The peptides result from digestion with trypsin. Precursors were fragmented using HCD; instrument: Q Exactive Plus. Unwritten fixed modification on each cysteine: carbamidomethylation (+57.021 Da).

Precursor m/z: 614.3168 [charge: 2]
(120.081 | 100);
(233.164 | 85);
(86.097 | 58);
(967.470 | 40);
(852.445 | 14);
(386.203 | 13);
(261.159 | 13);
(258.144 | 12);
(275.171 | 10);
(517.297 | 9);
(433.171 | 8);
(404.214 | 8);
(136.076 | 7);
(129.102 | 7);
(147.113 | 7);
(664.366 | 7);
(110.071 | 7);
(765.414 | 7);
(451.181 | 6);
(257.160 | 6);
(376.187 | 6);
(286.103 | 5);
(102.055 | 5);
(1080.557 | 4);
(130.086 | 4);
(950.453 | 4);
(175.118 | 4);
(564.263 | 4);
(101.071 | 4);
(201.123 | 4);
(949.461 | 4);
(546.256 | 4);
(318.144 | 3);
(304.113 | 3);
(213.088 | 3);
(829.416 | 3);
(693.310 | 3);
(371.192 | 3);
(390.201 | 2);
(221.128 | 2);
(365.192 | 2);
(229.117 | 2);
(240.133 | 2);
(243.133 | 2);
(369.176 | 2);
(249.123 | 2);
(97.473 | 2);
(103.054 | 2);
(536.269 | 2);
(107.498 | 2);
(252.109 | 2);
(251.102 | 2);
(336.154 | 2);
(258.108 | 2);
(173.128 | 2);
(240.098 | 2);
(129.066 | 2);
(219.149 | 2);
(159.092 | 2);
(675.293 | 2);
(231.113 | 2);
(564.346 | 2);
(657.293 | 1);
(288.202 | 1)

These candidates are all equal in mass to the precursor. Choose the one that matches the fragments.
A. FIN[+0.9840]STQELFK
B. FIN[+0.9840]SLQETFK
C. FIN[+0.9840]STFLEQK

Candidate C.

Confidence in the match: 99%
Peak annotations: 120.081 F immonium | 233.164 a2 | 86.097 L/I immonium | 967.470 y8 | 852.445 y7 | 386.203 y3-H2O | 261.159 b2 | 258.144 y2-NH3 | 275.171 y2 | 517.297 y4 | 404.214 y3 | 129.102 y1-H2O | 147.113 y1 | 664.366 y5 | 765.414 y6 | 451.181 N[+0.9840]STF internal | 257.160 y2-H2O | 376.187 b3 | 286.103 N[+0.9840]ST-H2O internal | 102.055 E immonium | 1080.557 y9 | 130.086 y1-NH3 | 950.453 y8-NH3 | 564.263 b5 | 101.071 Q immonium | 201.123 IN[+0.9840]-CO internal | 949.461 y8-H2O | 546.256 b5-H2O | 318.144 STF-H2O internal | 304.113 N[+0.9840]ST internal | 371.192 LEQ internal | 390.201 FLE internal | 221.128 TF-CO internal | 229.117 IN[+0.9840] internal | 243.133 LE internal | 249.123 TF internal | 536.269 a5 | 336.154 STF internal | 258.108 EQ internal | 240.098 EQ-H2O internal | 231.113 TF-H2O internal